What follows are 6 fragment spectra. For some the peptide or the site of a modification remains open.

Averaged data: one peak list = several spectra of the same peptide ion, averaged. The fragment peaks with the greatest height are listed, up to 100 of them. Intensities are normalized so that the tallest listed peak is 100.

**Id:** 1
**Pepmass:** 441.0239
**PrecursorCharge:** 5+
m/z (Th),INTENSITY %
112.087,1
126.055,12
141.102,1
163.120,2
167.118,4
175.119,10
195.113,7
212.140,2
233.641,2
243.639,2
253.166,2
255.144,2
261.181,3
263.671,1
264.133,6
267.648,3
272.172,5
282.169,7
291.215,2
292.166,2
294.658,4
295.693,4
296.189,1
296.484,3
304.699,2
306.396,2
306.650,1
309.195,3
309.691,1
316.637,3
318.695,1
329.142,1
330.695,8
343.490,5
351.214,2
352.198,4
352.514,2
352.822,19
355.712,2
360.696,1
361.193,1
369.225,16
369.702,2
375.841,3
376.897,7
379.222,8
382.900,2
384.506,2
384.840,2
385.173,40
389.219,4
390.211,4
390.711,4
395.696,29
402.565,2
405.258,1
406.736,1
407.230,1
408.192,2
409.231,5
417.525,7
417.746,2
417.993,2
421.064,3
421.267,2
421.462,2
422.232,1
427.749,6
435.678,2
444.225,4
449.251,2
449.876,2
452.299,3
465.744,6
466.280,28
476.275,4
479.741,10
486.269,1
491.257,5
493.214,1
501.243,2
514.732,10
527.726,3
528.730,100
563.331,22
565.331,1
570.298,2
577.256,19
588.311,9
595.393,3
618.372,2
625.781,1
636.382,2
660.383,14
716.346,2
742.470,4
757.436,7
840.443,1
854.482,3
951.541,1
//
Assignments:
mz,ion
112.087,imm(R-NH3)
167.118,internal PP-CO
175.119,y(1)
195.113,internal PP
233.641,y(4)++
255.144,y(2)-NH3
263.671,b(3)-H3PO4++
272.172,y(2)
282.169,y(5)++
292.166,internal PPP
329.142,b(6)+++
330.695,y(6)++
351.214,y(3)-H2O
352.198,y(3)-NH3
352.822,b(7)+++
369.225,y(3)
379.222,y(7)++
385.173,b(8)+++
389.219,internal PPPP
395.696,b(5)-H3PO4++
417.525,b(9)+++
427.749,y(8)++
435.678,b(5)-H2O++
444.225,b(6)-H3PO4++
449.251,y(4)-NH3
449.876,b(10)+++
466.280,y(4)
476.275,y(9)++
479.741,b(7)-H3PO4++
486.269,internal PPPPP
493.214,b(6)++
528.730,b(7)++
563.331,y(5)
577.256,b(8)++
625.781,b(9)++
660.383,y(6)
757.436,y(7)
854.482,y(8)
951.541,y(9)
Candidate: (+144.10)-RRS(+79.97)PS(+79.97)PAPPPPPPPPPPR, confident, 99%
Modifications: an iTRAQ 4-plex tag on the N-terminus, phosphorylation on S3 and phosphorylation on S5; Monoisotopic mass: 2200.0830 Da; Explained intensity: 69%; Protein: Serine/arginine repetitive matrix protein 1 (Srrm1, Q52KI8)

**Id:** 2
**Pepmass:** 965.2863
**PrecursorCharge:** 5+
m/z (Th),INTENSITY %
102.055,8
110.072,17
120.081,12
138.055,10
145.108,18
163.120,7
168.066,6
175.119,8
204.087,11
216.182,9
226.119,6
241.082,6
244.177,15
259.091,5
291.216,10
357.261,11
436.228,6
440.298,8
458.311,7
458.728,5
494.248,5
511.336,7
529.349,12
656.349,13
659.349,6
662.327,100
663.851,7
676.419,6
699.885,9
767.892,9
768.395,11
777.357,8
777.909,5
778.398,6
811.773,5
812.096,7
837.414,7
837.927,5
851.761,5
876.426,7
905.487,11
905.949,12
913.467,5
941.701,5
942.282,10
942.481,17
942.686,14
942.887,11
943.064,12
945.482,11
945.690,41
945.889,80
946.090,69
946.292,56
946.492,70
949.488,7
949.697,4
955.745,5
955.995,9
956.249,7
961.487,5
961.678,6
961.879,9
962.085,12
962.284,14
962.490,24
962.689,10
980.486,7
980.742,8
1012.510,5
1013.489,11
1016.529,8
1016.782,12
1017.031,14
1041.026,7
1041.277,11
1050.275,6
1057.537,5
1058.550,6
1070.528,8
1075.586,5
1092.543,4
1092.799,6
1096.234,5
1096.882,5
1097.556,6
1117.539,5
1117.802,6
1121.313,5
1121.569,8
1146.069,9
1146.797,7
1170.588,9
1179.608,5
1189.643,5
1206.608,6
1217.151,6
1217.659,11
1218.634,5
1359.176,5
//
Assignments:
mz,ion
102.055,imm(E)
110.072,imm(H)
120.081,imm(F)
145.108,whole tag
175.119,y(1)
216.182,a(1)
244.177,b(1)
357.261,b(2)
436.228,y(3)
440.298,b(3)-H2O
458.311,b(3)
511.336,b(4)-H2O
529.349,b(4)
662.327,y(5)
663.851,b(11)++
676.419,b(5)
699.885,y(10)++
777.357,y(6)
777.909,b(13)++
778.398,b(13)++ isotope
837.414,y(12)++
837.927,y(12)++ isotope
876.426,y(7)
905.487,b(7)
905.949,y(13)++
945.482,b(8)-NH3
945.690,parent-H3PO4^5
945.889,parent-H3PO4^5 isotope
946.090,parent-H3PO4^5 2nd isotope
946.292,parent-H3PO4^5 3rd isotope
961.678,parent-H2O^5
961.879,parent-NH3^5
962.085,parent-NH3^5 isotope
962.284,parent-NH3^5 2nd isotope
962.490,b(8)
1013.489,y(8)
1058.550,b(9)-NH3
1070.528,y(16)++
1075.586,b(9)
1170.588,y(18)++
1189.643,b(10)
1206.608,b(19)++
Candidate: (+144.10)-VITAFNDGLNHLDS(+79.97)LK(+144.10)GTFASLSELHC(+57.02)DK(+144.10)LHVDPENFR, possible, 55%; else (+144.10)-VITAFNDGLNHLDSLK(+144.10)GT(+79.97)FASLSELHC(+57.02)DK(+144.10)LHVDPENFR, unlikely, 20%; else (+144.10)-VITAFNDGLNHLDSLK(+144.10)GTFAS(+79.97)LSELHC(+57.02)DK(+144.10)LHVDPENFR, unlikely, 15%; else (+144.10)-VITAFNDGLNHLDSLK(+144.10)GTFASLS(+79.97)ELHC(+57.02)DK(+144.10)LHVDPENFR, unlikely, 5%
Protein: Hemoglobin subunit beta-1 (Hbb-b1, P02088)

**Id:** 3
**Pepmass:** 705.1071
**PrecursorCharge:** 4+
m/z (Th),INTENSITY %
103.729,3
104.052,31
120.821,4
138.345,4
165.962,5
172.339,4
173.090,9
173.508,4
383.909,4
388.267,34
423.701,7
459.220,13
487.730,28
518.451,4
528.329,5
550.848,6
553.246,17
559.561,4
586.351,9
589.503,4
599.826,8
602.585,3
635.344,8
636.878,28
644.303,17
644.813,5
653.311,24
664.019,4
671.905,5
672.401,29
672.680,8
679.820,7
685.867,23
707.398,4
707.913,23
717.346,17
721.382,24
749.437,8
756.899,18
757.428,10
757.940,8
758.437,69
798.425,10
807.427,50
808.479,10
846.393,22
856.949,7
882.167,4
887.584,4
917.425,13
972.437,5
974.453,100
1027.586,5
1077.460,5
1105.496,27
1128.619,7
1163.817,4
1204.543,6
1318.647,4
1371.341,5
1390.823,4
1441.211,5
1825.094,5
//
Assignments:
mz,ion
104.052,imm(M)
173.090,internal TA
388.267,y(2)
528.329,y(4)-H3PO4
586.351,y(9)-H3PO4++
599.826,y(8)++
635.344,y(9)++
636.878,y(10)-H3PO4++
672.401,y(11)-H3PO4++
685.867,y(10)++
707.913,y(12)-H3PO4++
717.346,b(5)
721.382,y(11)++
756.899,y(12)++
758.437,y(13)-H3PO4++
798.425,y(13)-H2O++
807.427,y(13)++
846.393,b(6)
856.949,y(14)++
917.425,b(7)
974.453,b(8)
1105.496,b(9)
1204.543,b(10)
Candidate: (+144.10)-QVDTEEAGMVTAATASNVK(+144.10)AS(+79.97)PK(+144.10), probable, 85%; else (+144.10)-QVDTEEAGMVTAATAS(+79.97)NVK(+144.10)ASPK(+144.10), unlikely, 10%
Modifications: an iTRAQ 4-plex tag on the N-terminus, an iTRAQ 4-plex tag on K19, phosphorylation on S21 and an iTRAQ 4-plex tag on K23; Monoisotopic mass: 2816.3993 Da; Explained intensity: 67%; Protein: PC4 and SFRS1-interacting protein (Psip1, Q99JF8)

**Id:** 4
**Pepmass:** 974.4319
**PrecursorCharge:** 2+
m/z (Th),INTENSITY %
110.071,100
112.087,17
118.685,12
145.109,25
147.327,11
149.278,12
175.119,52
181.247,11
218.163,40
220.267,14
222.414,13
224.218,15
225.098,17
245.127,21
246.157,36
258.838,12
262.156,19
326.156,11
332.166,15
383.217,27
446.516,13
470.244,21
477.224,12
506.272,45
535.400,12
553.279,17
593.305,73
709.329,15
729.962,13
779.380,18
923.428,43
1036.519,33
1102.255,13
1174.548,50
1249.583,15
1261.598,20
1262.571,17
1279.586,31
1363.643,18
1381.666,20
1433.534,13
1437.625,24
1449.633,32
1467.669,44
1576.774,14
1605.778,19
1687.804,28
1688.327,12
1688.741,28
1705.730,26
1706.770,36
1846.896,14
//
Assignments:
mz,ion
110.071,imm(H)
112.087,imm(R-NH3)
145.109,whole tag
175.119,y(1)
218.163,a(1)
225.098,internal HS
245.127,y(2)-NH3
246.157,b(1)
262.156,y(2)
332.166,internal SPF
383.217,b(2)
470.244,b(3)
506.272,y(4)
553.279,b(4)-H2O
593.305,y(5)
779.380,y(7)
923.428,y(9)
1036.519,y(10)
1279.586,y(13)-H3PO4
1467.669,y(15)-H3PO4
Candidate: (+144.10)-THSTSS(+79.97)SIGSGESPFSR, possible, 40%; else (+144.10)-THSTS(+79.97)SSIGSGESPFSR, unlikely, 30%; else (+144.10)-THSTSSS(+79.97)IGSGESPFSR, unlikely, 20%; else (+144.10)-THST(+79.97)SSSIGSGESPFSR, unlikely, 5%
Protein: Protein NDRG3 (Ndrg3, Q9QYF9)

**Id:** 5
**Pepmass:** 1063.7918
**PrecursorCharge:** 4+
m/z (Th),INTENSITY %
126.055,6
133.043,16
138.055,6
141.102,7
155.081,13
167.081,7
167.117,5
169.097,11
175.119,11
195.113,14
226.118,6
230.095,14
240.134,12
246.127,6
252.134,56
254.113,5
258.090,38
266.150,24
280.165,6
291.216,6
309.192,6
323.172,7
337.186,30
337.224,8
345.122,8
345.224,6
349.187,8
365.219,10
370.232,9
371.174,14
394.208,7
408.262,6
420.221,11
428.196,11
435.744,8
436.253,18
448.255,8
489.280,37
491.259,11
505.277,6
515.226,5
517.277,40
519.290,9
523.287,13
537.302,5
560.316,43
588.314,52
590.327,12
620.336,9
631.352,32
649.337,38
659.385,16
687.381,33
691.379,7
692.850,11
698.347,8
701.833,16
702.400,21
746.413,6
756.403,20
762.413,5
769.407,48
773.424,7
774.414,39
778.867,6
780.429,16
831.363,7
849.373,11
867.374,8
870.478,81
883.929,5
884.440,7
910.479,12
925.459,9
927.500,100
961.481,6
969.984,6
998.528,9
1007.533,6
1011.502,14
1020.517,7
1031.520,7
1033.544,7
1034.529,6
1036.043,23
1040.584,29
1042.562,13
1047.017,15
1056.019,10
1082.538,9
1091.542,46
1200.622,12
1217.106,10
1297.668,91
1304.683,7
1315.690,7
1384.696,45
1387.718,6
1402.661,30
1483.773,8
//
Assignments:
mz,ion
133.043,imm(C(cam))
141.102,internal AP-CO
155.081,internal PG
167.117,internal PP-CO
169.097,internal AP
175.119,y(1)
195.113,internal PP
226.118,internal GPA
230.095,internal PC(+57.02)-CO
240.134,internal AAP
252.134,internal PGP
258.090,internal PC(+57.02)
266.150,internal APP
323.172,internal APPG
337.186,internal AAPP
345.122,internal SPC(+57.02)
345.224,y(3)
349.187,internal PPGP
365.219,internal LPGP
370.232,b(2)-H2O
371.174,internal PC(+57.02)L
420.221,internal PGPPA
428.196,internal PC(+57.02)LG
435.744,y(10)++
436.253,internal PPAAV
489.280,y(5)
491.259,internal PGPPAA
517.277,internal PPGPPA
523.287,internal PPAAVS
537.302,internal PGPLTA
560.316,y(6)
631.352,y(7)
649.337,y(14)++
692.850,y(15)++
701.833,b(13)++
756.403,y(9)-NH3
769.407,b(7)-H3PO4
773.424,y(9)
778.867,b(15)++
849.373,b(7)-H2O
867.374,b(7)
870.478,y(10)
883.929,b(17)++
884.440,b(17)++ isotope
910.479,y(20)++
925.459,b(18)-H2O++
927.500,y(11)
961.481,b(19)-NH3++
969.984,b(19)++
1011.502,b(20)-H2O++
1020.517,b(20)++
1036.043,y(23)++
1040.584,y(12)
1042.562,b(22)-H3PO4++
1047.017,b(21)-H2O++
1056.019,b(21)++
1082.538,b(22)-H2O++
1091.542,b(22)++
1200.622,y(13)
1217.106,b(25)++
1297.668,y(14)
1304.683,b(13)-H3PO4
1384.696,y(15)
1402.661,b(13)
1483.773,y(16)
Candidate: (+144.10)-RSPGGTS(+79.97)PPNGGLPGPLTATAAPPGPPAAVSPC(+57.02)LGPAAAAGSGLR, possible, 50%; else (+144.10)-RS(+79.97)PGGTSPPNGGLPGPLTATAAPPGPPAAVSPC(+57.02)LGPAAAAGSGLR, unlikely, 35%; else (+144.10)-RSPGGT(+79.97)SPPNGGLPGPLTATAAPPGPPAAVSPC(+57.02)LGPAAAAGSGLR, unlikely, 10%
Protein: Ataxin-2-like protein (Atxn2l, Q7TQH0)

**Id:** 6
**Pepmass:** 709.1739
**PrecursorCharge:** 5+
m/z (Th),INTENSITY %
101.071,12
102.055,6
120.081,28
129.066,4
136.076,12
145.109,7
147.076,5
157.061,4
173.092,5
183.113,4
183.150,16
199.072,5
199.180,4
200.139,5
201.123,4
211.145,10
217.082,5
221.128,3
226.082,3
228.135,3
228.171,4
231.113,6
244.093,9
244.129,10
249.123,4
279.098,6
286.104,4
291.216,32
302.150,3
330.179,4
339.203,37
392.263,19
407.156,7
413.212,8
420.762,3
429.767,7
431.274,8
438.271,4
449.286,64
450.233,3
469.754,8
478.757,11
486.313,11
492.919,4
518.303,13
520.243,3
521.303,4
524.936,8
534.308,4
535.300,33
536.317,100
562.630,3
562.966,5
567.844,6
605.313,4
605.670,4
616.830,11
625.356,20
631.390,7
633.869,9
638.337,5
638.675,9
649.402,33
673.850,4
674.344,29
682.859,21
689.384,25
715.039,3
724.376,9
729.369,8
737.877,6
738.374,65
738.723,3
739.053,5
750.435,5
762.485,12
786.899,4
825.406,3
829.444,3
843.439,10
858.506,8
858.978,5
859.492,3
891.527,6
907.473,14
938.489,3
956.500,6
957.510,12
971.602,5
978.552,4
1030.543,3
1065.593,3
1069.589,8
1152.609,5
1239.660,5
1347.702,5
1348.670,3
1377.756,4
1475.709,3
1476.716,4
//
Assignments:
mz,ion
101.071,imm(Q)
102.055,imm(E)
120.081,imm(F)
136.076,imm(Y)
145.109,whole tag
173.092,internal AT
183.113,internal LS-H2O
183.150,internal PL-CO
199.072,internal SE-H2O
200.139,internal QV-CO
201.123,internal LS
211.145,internal PL
217.082,internal SE
221.128,internal FT-CO
228.135,internal QV
231.113,internal FT-H2O
244.093,internal DQ
244.129,internal TAA
249.123,internal FT
279.098,internal YD
291.216,y(1)
339.203,internal QPL
392.263,y(2)
407.156,internal YDQ
413.212,b(5)-H2O++
429.767,b(6)-H3PO4++
431.274,y(3)-H2O
438.271,internal PLQV
449.286,y(3)
469.754,b(6)-H2O++
478.757,b(6)++
518.303,y(4)-H2O
520.243,internal LYDQ
535.300,b(7)++
536.317,y(4)
567.844,b(8)-H3PO4++
616.830,b(8)++
625.356,b(9)-H3PO4++
631.390,y(5)-H2O
649.402,y(5)
674.344,b(9)++
682.859,y(13)-NH3++
689.384,b(10)-H3PO4++
729.369,b(10)-H2O++
738.374,b(10)++
762.485,y(6)
786.899,b(11)++
825.406,b(5)-H2O
891.527,y(7)
907.473,b(13)++
938.489,b(6)-H2O
956.500,b(6)
978.552,y(8)
1030.543,b(15)++
1065.593,y(9)
1069.589,b(7)
1239.660,y(11)
1377.756,b(10)-H3PO4
Candidate: (+144.10)-SK(+144.10)S(+79.97)ATLLYDQPLQVFTAASSSSELLSGTK(+144.10), likely, 80%; else (+144.10)-S(+79.97)K(+144.10)SATLLYDQPLQVFTAASSSSELLSGTK(+144.10), unlikely, 10%; else (+144.10)-SK(+144.10)SAT(+79.97)LLYDQPLQVFTAASSSSELLSGTK(+144.10), unlikely, 10%
Protein: Erbin (Erbin, Q80TH2)

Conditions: Sample source (organism): Mus musculus. Fragmentation method: HCD.